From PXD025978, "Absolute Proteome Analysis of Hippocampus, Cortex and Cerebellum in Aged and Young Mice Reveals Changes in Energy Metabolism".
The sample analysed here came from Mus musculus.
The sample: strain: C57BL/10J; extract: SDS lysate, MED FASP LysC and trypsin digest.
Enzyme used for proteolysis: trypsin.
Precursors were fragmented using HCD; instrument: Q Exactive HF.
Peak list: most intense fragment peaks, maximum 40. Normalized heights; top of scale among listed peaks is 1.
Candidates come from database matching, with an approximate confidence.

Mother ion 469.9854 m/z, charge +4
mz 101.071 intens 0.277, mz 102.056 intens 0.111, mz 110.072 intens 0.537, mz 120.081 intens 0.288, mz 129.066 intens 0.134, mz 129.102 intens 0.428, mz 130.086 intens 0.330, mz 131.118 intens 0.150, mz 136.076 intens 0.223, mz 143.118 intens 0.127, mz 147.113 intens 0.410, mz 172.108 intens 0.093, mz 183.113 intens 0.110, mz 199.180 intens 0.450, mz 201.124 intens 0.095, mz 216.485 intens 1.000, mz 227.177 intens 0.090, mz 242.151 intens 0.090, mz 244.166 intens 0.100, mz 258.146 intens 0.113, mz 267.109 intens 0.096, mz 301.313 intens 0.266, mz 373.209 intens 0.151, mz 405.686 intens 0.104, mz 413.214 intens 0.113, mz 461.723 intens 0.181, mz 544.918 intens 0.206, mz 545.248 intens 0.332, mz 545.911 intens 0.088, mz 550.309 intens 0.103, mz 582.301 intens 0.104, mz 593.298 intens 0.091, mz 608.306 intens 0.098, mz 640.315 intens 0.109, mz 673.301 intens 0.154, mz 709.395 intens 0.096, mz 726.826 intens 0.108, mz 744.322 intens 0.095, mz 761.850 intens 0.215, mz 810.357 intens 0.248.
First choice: ILQANGHSFVHMEHEK
Probability: 90%
Modified residues: none | Formula: C82H125N25O24S | Intensity explained: 48% | Bond coverage: 6 of 15 | Species: Mus musculus | Neutral mass: 1875.912 Da
Peak assignments:
- 101.071: Imm-Q
- 102.056: Imm-E
- 110.072: Imm-H
- 120.081: Imm-F
- 129.102: y1-H2O+
- 130.086: y1-NH3+
- 147.113: y1+
- 199.180: a2+
- 227.177: b2+
- 258.146: y2-H2O+
- 405.686: y6++
- 413.214: y3+
- 673.301: y5+
- 761.850: y13++
- 810.357: y6+